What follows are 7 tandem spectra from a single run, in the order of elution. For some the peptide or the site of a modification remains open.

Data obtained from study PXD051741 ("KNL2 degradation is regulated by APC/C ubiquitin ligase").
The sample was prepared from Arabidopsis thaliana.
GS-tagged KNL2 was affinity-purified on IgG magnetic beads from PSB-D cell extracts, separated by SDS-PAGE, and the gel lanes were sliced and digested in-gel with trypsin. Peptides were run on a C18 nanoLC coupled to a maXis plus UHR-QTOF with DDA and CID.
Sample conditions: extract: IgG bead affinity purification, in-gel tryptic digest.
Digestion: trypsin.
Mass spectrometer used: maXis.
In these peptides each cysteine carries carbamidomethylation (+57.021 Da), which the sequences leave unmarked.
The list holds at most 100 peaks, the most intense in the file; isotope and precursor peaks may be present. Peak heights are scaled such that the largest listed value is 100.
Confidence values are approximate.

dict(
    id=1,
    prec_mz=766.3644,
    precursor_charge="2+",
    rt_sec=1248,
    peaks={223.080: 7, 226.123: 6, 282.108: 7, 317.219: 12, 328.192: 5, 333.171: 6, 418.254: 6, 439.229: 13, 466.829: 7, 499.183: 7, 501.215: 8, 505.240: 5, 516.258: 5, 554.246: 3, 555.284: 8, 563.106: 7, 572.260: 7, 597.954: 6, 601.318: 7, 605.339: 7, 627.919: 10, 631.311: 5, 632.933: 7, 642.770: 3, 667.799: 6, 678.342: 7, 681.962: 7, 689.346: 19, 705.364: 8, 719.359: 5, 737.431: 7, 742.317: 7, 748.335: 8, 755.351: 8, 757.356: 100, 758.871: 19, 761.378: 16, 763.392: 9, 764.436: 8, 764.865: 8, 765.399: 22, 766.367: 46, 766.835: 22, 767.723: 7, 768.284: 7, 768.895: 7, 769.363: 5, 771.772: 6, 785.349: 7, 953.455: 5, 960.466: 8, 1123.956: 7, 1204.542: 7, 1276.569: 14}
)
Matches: {"QKAEDEAAGEADGLK": "high, 90%"}
Monoisotopic mass: 1530.7162 Da | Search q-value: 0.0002
What each peak is: y(3) at 317.22, b(3) at 328.19, b(4)-18 at 439.23, b(5)-18 at 554.25, b(5) at 572.26, y(7) at 689.35, parent-18^2 at 757.36, parent^2 at 766.37, y(10) at 960.47, y(12) at 1204.54

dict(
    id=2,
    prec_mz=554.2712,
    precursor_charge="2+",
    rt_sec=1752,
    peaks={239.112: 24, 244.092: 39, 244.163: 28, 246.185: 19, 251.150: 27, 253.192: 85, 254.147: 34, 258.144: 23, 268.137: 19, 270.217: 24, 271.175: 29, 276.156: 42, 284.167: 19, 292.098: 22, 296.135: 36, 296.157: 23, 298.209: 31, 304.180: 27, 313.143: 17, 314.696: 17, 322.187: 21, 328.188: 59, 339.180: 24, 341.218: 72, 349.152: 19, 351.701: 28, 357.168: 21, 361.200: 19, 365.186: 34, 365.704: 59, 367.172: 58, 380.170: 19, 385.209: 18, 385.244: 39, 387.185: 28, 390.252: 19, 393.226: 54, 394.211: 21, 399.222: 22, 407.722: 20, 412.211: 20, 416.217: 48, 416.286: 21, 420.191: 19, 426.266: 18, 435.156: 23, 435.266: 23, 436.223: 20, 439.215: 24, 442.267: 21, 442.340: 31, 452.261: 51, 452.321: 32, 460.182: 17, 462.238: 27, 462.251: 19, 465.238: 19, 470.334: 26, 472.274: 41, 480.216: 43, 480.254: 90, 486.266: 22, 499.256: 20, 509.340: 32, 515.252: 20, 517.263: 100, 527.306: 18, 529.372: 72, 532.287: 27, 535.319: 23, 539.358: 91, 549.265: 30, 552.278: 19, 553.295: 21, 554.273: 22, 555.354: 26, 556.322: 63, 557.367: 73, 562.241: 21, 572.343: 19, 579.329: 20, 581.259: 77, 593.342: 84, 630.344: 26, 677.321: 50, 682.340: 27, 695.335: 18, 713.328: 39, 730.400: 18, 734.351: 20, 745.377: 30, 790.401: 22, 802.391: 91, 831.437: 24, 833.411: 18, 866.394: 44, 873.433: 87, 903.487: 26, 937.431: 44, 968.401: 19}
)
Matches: {"GLAGDITGM[+15.9949]EK": "high, 90%"}
Monoisotopic mass: 1106.5278 Da | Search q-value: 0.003
What each peak is: y(2)-18 at 258.14, y(2) at 276.16, y(4)-64 at 416.22, y(4) at 480.22, y(5)-64 at 517.26, parent^2 at 554.27, y(5) at 581.26, y(6)-64 at 630.34, y(6)-17 at 677.32, y(7)-64 at 745.38, y(8)-64 at 802.39, y(8) at 866.39, y(9)-64 at 873.43, y(9) at 937.43
Likely co-fragmented peptide: TGHALLHTLYGQAM[+15.9949]K (3+, m/z 552.95): b(3) at 296.14, y(3) at 365.19, b(4) at 367.17, b(5) at 480.25, b(6) at 593.34, y(6) at 713.33, b(7) at 730.40

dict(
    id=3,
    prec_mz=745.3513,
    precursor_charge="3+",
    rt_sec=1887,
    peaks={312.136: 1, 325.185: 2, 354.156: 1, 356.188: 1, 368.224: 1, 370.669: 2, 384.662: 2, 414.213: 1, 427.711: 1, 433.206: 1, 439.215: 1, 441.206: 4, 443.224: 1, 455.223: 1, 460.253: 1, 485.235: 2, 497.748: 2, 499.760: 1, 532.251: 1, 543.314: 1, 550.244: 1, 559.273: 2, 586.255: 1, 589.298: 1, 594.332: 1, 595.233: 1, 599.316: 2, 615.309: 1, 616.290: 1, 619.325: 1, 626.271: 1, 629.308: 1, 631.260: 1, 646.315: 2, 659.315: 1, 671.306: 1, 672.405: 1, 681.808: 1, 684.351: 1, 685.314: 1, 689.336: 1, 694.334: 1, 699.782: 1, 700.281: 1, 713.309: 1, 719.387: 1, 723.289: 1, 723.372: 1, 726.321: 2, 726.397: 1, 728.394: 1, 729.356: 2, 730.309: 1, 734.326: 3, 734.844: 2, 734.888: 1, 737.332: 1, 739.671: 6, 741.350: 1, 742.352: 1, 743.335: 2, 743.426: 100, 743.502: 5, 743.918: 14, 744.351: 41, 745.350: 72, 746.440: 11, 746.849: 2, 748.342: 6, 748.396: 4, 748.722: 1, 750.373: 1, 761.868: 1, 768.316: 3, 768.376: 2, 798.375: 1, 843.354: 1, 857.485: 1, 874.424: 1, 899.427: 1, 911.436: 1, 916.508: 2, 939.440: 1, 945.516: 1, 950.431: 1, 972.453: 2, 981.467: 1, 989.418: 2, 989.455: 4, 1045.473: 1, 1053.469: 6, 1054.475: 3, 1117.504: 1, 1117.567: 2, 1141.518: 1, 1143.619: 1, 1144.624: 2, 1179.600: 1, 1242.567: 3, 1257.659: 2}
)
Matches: {"KYEEYEFQKDEEEQIAR": "high, 90%"}
Monoisotopic mass: 2233.0175 Da | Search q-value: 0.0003
What each peak is: b(4)-18 at 532.25, b(4) at 550.24, y(9)^2 at 559.27, y(5)-17 at 599.32, b(5) at 713.31, parent-17^3 at 739.67, parent^3 at 745.35, y(7) at 874.42, b(7) at 989.42, y(8) at 989.46, y(16)^2 at 1053.47, b(8) at 1117.50, y(9) at 1117.57

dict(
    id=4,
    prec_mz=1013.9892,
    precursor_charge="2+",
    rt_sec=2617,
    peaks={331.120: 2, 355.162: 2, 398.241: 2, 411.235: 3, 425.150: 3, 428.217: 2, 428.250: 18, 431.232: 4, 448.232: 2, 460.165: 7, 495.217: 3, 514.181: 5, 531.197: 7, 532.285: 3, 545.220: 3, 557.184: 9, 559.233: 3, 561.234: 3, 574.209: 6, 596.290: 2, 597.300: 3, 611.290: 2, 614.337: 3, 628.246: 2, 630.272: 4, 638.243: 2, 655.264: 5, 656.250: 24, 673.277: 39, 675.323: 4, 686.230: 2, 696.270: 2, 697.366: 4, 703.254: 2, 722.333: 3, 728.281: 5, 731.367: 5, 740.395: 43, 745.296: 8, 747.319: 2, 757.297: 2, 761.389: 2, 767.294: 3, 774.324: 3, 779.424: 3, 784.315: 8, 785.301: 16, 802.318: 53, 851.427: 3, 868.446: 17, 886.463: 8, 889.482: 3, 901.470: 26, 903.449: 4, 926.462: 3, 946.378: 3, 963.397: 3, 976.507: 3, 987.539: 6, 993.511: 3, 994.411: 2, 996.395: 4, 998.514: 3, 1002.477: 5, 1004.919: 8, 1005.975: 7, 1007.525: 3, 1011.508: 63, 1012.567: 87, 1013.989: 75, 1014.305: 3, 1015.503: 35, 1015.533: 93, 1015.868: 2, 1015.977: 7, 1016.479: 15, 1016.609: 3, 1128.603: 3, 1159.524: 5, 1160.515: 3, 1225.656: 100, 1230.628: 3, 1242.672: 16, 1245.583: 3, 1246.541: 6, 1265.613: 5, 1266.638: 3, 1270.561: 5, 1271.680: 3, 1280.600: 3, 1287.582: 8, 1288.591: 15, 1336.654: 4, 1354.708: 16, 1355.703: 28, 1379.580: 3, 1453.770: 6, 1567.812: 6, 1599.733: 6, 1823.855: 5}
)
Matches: {"GADSENVEPLFQPTNPSPK": "very high, 99%"}
Monoisotopic mass: 2025.9643 Da | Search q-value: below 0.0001
What each peak is: b(4) at 331.12, y(4) at 428.25, b(5) at 460.17, b(6)-17 at 557.18, b(6) at 574.21, b(7)-18 at 655.26, b(7)-17 at 656.25, b(7) at 673.28, y(7) at 740.40, a(8) at 774.32, b(8)-18 at 784.32, b(8)-17 at 785.30, b(8) at 802.32, y(8)-17 at 851.43, y(8) at 868.45, parent^2 at 1013.99, y(10) at 1128.60, b(11) at 1159.52, y(11) at 1225.66, b(12)-17 at 1270.56, b(12) at 1287.58, y(12) at 1354.71, y(13) at 1453.77, y(14) at 1567.81, b(15) at 1599.73

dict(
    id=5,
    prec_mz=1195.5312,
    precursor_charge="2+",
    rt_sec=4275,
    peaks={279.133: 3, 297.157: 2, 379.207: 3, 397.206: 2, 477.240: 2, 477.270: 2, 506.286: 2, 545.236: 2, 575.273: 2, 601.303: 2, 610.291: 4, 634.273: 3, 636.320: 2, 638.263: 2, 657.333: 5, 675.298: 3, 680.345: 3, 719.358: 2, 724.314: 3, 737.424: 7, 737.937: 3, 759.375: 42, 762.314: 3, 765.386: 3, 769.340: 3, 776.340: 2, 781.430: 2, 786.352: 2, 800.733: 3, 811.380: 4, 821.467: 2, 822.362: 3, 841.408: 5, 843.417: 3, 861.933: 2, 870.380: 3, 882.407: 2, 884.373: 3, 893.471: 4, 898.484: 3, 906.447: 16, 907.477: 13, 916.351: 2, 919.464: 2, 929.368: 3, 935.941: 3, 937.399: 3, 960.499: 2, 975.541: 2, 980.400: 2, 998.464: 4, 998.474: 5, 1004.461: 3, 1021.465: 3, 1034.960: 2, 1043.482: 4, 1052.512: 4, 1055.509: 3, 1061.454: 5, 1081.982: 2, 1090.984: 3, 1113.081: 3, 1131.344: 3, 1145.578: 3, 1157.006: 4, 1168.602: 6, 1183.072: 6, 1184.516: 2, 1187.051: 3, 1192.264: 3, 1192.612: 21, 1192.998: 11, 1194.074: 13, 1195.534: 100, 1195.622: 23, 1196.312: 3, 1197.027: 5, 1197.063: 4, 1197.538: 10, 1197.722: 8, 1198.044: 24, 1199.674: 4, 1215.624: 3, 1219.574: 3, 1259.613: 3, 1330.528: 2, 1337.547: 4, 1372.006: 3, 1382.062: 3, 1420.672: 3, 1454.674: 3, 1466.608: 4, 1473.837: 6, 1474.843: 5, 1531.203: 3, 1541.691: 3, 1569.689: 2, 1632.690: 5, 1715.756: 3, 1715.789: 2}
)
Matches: {"DSTNGSLFDGDDIFFPANSTNR": "high, 90%"}
Monoisotopic mass: 2389.0458 Da | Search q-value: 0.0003
What each peak is: y(4) at 477.24, b(7) at 675.30, y(7) at 759.38, y(14)-17^2 at 776.34, b(8) at 822.36, y(8) at 906.45, b(9) at 937.40, y(19)-18^2 at 1034.96, parent^2 at 1195.53, b(13) at 1337.55, b(14)-18 at 1466.61, y(15) at 1715.76

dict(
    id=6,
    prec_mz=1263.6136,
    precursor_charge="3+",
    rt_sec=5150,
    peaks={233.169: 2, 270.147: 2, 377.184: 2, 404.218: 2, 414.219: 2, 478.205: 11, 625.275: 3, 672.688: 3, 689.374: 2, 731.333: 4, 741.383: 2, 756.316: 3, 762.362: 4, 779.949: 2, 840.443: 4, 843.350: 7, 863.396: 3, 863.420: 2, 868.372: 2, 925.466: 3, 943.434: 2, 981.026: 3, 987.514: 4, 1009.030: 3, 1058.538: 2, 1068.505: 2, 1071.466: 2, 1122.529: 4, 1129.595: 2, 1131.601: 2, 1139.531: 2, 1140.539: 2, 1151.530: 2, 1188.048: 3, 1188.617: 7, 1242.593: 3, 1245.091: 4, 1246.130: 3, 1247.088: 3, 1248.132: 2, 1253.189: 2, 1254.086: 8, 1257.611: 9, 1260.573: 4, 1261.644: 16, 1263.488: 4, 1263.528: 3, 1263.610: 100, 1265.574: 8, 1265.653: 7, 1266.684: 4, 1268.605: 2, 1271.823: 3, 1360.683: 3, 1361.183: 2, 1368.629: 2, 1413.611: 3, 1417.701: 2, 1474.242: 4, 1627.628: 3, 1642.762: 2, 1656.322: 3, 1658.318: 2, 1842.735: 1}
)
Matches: {"ANLHDLAALTGAQVITEELGMNLDNIDLSMFGNCK": "low, 60%"}
What each peak is: y(4) at 478.21, y(5) at 625.28, y(6) at 756.32, y(7) at 843.35, b(19)^2 at 981.03, y(9) at 1071.47, b(12)-17 at 1131.60, b(23)^2 at 1188.62, b(24)^2 at 1246.13, parent-18^3 at 1257.61, parent^3 at 1263.61, y(12) at 1413.61, b(31)^2 at 1656.32

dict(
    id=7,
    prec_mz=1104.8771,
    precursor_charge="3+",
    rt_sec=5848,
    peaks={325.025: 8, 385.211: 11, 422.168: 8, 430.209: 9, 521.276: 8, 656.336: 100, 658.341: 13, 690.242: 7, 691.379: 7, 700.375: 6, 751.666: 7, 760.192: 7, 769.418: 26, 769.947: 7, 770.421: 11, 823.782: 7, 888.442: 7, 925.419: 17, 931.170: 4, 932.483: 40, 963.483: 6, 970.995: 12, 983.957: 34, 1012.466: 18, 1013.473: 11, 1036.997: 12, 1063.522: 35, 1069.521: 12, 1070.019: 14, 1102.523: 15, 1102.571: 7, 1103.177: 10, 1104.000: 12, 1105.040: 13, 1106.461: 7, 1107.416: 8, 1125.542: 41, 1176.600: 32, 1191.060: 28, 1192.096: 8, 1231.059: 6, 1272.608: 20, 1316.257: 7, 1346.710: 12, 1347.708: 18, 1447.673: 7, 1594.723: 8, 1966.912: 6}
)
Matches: {"SPISPAFSTSEDDIFSWVGIIMYLPTADPR": "high, 90%"}
Monoisotopic mass: 3311.6060 Da | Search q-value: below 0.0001
What each peak is: b(4) at 385.21, internal SWVG at 430.21, internal IIMY at 521.28, y(6) at 656.34, b(7) at 700.38, y(7) at 769.42, y(7) iso1 at 770.42, b(9) at 888.44, y(8) at 932.48, y(9) at 1063.52, y(10) at 1176.60, y(12) at 1346.71, y(12) iso1 at 1347.71, b(14) at 1447.67, b(15) at 1594.72, b(18) at 1966.91